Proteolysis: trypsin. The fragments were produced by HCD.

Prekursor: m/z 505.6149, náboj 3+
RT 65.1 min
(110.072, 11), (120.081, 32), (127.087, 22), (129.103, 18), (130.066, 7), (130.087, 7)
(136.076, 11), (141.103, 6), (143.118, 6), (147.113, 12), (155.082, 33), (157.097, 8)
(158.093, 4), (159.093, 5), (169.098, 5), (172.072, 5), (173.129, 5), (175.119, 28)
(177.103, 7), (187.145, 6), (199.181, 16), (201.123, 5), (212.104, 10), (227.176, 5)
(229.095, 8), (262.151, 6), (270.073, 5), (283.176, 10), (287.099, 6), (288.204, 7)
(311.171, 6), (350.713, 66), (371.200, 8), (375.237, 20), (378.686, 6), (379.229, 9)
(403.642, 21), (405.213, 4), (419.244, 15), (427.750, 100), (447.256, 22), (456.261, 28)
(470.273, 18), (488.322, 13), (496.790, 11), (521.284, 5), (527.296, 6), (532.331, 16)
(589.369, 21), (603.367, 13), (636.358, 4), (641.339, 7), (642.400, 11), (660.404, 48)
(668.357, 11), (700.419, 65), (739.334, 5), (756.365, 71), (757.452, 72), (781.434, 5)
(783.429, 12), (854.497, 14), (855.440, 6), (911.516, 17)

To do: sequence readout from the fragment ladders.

At charge 3+, a precursor m/z of 505.6149 gives a neutral mass of 1513.823 Da.

y ladder, starting at 19.018 for water plus a proton, read from the C-terminus:
y1 175.119: +156.101 = R
y2 262.151: +87.032 = S
y3 375.237: +113.086 = L/I
y4 488.322: +113.085 = L/I
y5 589.369: +101.047 = T
y6 660.404: +71.035 = A
Whole peptide (MH+) minus the last y ion: 854.43 = an open gap

b-ion ladder, read starting at the N-terminus, from a single proton (1.007):
b ion 371.200: +370.193 = an open gap
b ion 470.273: +99.073 = V
b ion 527.296: +57.023 = G
b ion 641.339: +114.043 = N
b ion 756.365: +115.026 = D
b ion 855.440: +99.075 = V

So far the sequence reads [gap 370.193]VGNDVATLLSR, with masses in place of the unread parts. Leu and Ile weigh the same, so both are written L.

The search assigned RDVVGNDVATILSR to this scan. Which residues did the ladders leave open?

370.193: RDV, 370.196 by calculation
Peptide mass: 1513.821 Da (calculated).

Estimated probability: 0.99
Assignments: 756.365 [b_7], 660.404 [y_6], 175.119 [y_1], 589.369 [y_5], 375.237 [y_3], 470.273 [b_4], 488.322 [y_4], 642.400 [y_6-H2O], 371.200 [b_3], 641.339 [b_6], 177.103 [b_3-H2O^2+], 287.099 [internal-GND], 262.151 [y_2], 378.686 [b_7^2+], 527.296 [b_5], 855.440 [b_8], 739.334 [b_7-NH3], 158.093 [y_1-NH3]